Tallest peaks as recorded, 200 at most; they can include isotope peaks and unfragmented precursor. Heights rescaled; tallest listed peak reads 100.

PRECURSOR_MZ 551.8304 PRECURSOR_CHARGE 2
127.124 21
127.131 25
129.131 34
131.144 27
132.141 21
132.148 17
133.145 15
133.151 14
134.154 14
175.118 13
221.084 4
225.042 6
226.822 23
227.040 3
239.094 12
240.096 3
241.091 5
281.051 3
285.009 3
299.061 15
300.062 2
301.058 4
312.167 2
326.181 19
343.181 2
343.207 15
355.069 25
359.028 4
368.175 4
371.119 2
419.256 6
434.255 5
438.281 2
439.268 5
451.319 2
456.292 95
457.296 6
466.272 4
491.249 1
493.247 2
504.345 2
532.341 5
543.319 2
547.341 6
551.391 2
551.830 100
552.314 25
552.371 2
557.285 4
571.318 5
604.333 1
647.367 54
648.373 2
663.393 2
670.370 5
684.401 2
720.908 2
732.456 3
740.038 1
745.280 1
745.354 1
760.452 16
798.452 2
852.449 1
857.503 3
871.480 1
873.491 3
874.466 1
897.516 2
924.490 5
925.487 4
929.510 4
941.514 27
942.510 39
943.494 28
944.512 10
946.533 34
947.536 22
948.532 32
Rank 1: [+304.2071]-NIDIPAR [50%] / [+304.2071]-NIDLPAR [50%]
Measured neutral mass: 1101.646 Da
Fragment assignments under the best match:
  127.124 tag reporter
  127.131 tag reporter
  129.131 tag reporter
  131.144 tag reporter
  132.141 tag reporter
  132.148 tag reporter
  133.145 tag reporter
  133.151 tag reporter
  134.154 tag reporter
  175.118 y1
  326.181 y3-NH3
  343.207 y3
  419.256 b1
  438.281 y4-H2O
  439.268 y4-NH3
  456.292 y4
  457.296 y4 isotope
  504.345 a2
  532.341 b2
  543.319 precursor-NH3^2+
  551.830 precursor^2+
  571.318 y5
  647.367 b3
  648.373 b3 isotope
  684.401 y6
  732.456 a4
  760.452 b4
  857.503 b5

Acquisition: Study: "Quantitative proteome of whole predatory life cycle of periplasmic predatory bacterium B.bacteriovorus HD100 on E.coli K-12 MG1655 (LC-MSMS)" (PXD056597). The sample is from Bdellovibrio bacteriovorus HD100. Conditions of this sample: strain: HD100 and K-12 MG1655; material: cell pellet; genotype: wild type; medium: Ca/HEPES buffer. Proteolytic enzyme: trypsin. Acquired on Orbitrap Fusion Lumos.